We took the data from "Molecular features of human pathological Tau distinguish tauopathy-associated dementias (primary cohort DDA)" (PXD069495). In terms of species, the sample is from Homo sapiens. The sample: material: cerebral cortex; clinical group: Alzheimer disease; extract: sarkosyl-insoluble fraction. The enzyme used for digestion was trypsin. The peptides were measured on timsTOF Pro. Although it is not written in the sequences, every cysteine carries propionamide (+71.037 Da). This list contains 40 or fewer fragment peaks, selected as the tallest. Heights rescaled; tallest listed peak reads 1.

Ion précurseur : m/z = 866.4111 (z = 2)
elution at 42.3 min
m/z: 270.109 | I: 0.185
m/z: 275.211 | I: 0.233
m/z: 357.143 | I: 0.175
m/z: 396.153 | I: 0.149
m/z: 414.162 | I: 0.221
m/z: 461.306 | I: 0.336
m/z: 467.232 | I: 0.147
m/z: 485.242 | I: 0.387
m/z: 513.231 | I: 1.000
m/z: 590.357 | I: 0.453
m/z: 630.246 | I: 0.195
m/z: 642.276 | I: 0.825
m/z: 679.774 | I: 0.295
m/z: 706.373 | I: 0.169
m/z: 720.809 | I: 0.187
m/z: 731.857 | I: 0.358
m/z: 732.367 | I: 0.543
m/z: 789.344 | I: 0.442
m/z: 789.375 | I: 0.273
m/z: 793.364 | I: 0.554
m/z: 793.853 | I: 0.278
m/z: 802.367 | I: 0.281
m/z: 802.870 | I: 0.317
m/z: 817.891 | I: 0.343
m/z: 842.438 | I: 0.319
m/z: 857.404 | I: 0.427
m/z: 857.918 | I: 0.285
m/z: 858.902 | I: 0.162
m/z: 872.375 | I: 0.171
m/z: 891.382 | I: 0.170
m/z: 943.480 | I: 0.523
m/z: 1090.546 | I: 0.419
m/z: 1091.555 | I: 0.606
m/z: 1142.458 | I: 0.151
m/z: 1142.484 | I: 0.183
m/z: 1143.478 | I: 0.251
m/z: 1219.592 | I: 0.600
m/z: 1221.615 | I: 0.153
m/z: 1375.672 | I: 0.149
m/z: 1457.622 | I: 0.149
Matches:
- PGDSGVEFTHDESVKK, 99%
Modified residues: none; Precursor mass error: -2.0 ppm; Matched intensity: 69%; Bond coverage: 14 of 15; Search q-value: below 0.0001; Protein match: F-box only protein 2 (FBXO2, Q9UK22); Protein positions: 152-167; Precursor neutral mass: 1730.808 Da; Peptide ends: one end was not made by the enzyme; Order taken from the database: H10-D11
What each peak is:
mz,ion
270.109,b3
275.211,y2
357.143,b4
396.153,b5-H2O
414.162,b5
461.306,y4
513.231,b6
590.357,y5
642.276,b7
679.774,b13 2+
731.857,y13 2+
789.344,b8
789.375,y14 2+
793.364,b15 2+
817.891,y15 2+
842.438,y7
857.404,parent-H2O 2+
872.375,b9-H2O
943.480,y8
1090.546,y9
1142.484,b11
1143.478,b11 iso1
1219.592,y10
1375.672,y12
1457.622,b14